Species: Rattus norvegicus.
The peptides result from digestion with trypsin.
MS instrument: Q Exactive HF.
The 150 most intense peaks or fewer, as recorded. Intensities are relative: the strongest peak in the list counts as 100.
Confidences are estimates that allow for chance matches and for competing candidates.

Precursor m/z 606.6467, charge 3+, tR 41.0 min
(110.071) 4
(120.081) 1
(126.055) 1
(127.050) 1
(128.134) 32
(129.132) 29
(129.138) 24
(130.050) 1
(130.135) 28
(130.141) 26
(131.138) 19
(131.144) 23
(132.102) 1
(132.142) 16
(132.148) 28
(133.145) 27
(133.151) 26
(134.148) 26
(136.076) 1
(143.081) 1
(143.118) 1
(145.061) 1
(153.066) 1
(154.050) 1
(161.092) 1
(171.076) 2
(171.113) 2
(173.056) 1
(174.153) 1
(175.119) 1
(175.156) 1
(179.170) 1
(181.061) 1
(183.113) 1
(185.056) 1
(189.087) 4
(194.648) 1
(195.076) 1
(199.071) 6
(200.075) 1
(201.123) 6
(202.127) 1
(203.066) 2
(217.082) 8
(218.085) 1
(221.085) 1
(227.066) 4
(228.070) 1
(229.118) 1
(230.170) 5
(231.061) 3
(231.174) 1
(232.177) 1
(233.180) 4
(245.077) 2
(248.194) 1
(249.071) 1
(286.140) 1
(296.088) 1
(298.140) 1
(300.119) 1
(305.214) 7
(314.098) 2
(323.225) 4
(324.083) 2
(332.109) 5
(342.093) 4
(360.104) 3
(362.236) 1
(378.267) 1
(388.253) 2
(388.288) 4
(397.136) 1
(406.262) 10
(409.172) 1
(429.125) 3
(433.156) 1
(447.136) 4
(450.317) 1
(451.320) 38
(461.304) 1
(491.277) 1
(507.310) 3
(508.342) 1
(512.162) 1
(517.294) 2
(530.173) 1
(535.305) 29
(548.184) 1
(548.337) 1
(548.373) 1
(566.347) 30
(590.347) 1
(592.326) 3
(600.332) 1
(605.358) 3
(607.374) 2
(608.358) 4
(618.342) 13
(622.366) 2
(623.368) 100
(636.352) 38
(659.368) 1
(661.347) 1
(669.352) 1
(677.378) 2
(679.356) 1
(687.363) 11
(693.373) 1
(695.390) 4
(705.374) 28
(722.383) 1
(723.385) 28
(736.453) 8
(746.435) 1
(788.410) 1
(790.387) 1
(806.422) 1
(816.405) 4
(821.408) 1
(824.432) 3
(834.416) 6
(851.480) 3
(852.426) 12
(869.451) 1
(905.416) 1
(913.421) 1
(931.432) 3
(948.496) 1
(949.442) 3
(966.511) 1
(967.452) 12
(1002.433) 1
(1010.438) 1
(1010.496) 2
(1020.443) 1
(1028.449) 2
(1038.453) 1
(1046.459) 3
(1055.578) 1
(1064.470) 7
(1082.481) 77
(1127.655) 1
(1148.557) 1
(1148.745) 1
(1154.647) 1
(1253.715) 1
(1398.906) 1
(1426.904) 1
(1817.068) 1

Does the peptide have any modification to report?
Yes, the following: a TMTpro tag on the N-terminus and a TMTpro tag on K11.

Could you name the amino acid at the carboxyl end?
K, lysine.

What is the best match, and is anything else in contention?
[+304.2071]-TETSEDDLGDK[+304.2071] - confident

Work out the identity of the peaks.
y1+	451.320
y2+	566.347
y3+	623.368
y4+	736.453
y5+	851.480
y6+	966.511
b1+	406.262
b2+	535.305
b3+	636.352
b4+	723.385
b5+	852.426
b6+	967.452
b7+	1082.481
y2-H2O+	548.337
y3-H2O+	605.358
y6-H2O+	948.496
b2-H2O+	517.294
b3-H2O+	618.342
b4-H2O+	705.374
b5-H2O+	834.416
b6-H2O+	949.442
b7-H2O+	1064.470
a1+	378.267
a2+	507.310
a3+	608.358
a4+	695.390
a5+	824.432
int LG-CO	143.118
int GD-CO	145.061
int TS-CO	161.092
int TS-H2O	171.076
int LG	171.113
int GD	173.056
int TS	189.087
int SE-H2O	199.071
int DL-CO	201.123
int DD-CO	203.066
int SE	217.082
int ED-H2O	227.066
int DL	229.118
int DD	231.061
int ED	245.077
int DLG	286.140
int SED-H2O	314.098
int SED	332.109
int EDD-H2O	342.093
int EDD	360.104
int TSED	433.156
int SEDD	447.136
cleaved tag	305.214
reporter ion	128.134
reporter ion	129.132
reporter ion	129.138
reporter ion	130.135
reporter ion	130.141
reporter ion	131.138
reporter ion	131.144
reporter ion	132.142
reporter ion	132.148
reporter ion	133.145
reporter ion	133.151
reporter ion	134.148
int SE-H2O iso1	200.075
int DL-CO iso1	202.127
int SE iso1	218.085
int ED-H2O iso1	228.070

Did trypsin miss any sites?
There are none.